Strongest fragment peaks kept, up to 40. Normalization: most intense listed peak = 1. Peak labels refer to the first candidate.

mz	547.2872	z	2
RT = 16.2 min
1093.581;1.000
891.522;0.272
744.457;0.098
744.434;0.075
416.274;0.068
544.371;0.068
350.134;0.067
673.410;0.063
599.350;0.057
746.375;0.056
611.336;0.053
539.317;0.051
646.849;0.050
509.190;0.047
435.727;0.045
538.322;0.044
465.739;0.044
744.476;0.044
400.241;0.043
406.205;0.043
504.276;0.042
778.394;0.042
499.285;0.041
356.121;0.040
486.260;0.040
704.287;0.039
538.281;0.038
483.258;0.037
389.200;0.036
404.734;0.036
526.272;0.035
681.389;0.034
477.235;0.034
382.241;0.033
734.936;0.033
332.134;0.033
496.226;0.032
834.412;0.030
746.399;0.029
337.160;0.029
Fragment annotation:
m/z 673.410: y5
m/z 744.434: y6 +A
m/z 891.522: y7 +F
m/z 350.134: b3 +SDF
m/z 538.281: precursor-H2O++
Likeliest peptide: SDFAEKQLR
ID confidence: good, 90%
Runners-up: -
Theoretical neutral mass: 1092.5564 Da; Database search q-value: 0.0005; From protein: Coatomer subunit epsilon-1 (At1g30630, Q9SA78); Residues: 152-160

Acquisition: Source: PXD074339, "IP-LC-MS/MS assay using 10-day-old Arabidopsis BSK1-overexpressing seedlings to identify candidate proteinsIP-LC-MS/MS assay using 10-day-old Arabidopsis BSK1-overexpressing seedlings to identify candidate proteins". Sample source (organism): Arabidopsis thaliana. Sample details: material: seedlings; time: 10 days; extract: anti-GFP immunoprecipitation. Digestion protease: trypsin. Precursors were fragmented using CID; instrument: timsTOF Pro.